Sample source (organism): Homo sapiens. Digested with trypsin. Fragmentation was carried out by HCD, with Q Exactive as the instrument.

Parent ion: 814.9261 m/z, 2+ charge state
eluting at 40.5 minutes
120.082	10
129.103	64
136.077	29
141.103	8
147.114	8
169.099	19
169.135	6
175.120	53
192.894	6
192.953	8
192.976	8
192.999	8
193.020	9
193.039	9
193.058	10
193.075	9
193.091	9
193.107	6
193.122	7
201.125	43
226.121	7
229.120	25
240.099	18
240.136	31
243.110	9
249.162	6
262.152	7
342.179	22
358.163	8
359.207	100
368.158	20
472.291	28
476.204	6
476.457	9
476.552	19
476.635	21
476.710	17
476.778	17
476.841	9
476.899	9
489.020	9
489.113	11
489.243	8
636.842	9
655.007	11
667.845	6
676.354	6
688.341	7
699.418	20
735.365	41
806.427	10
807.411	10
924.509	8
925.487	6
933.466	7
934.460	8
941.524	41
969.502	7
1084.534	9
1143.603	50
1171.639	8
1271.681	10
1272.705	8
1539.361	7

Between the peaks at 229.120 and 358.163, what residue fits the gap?
Observed difference: 129.043. Matching residue: glutamate (E). Residue mass: 129.043.

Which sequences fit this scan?
1. DLEKW[Oxidation]QNNLLPSR	0.90

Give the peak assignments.
175.12,y1
201.13,a2
229.12,b2
262.15,y2
342.18,y3-NH3
358.16,b3
359.21,y3
472.29,y4
688.34,b5
699.42,y6
941.52,y8
1143.60,y9

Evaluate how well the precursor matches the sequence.
From the calculated m/z, 814.9232, an error of +3.6 ppm follows.

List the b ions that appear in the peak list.
b2, b3 and b5.